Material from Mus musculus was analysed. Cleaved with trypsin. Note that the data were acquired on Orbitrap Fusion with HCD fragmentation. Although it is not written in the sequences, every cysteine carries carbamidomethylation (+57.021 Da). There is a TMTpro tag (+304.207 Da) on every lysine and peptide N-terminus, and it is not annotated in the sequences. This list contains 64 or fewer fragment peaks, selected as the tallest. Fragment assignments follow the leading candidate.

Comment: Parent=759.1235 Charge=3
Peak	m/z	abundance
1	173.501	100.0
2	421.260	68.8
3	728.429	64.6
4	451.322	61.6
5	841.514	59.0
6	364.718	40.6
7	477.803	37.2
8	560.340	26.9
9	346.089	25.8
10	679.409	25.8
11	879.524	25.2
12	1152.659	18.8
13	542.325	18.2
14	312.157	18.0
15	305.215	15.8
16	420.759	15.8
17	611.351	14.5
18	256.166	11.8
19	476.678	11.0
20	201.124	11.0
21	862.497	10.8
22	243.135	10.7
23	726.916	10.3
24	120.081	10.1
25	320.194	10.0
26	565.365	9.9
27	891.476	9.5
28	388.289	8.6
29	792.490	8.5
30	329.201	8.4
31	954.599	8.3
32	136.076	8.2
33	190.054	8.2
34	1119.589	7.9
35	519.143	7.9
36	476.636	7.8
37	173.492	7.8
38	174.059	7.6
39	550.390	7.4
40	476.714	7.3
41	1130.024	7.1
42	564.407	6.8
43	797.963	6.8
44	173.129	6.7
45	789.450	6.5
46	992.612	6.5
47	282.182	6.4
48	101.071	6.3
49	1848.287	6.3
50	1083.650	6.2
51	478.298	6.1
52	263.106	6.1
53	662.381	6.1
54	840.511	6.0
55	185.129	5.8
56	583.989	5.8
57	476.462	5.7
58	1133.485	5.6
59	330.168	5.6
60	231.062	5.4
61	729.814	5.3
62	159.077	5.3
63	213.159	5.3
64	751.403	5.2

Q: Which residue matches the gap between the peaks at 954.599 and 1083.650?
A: With a residue mass of 129.043, glutamate (E) matches the gap of 129.051.

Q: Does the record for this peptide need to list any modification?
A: No, nothing to report.

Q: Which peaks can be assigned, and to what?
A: {"b5": 728.429, "y1": 451.322, "b6": 841.514, "b3": 560.340, "y3": 679.409, "y5": 879.524, "b9-H2O": 1152.659, "b3-H2O": 542.325, "internal LES-H2O": 312.157, "cleaved tag": 305.215, "y5-NH3": 862.497, "y2": 565.365, "y4": 792.490, "b7": 954.599, "y6": 992.612, "internal PAI": 282.182, "b8": 1083.650, "y3-NH3": 662.381, "internal LES": 330.168}

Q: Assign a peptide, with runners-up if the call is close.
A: GPTPAILESLISINNK, confident, 99%

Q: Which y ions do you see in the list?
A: y1, y2, y3, y4, y5 and y6.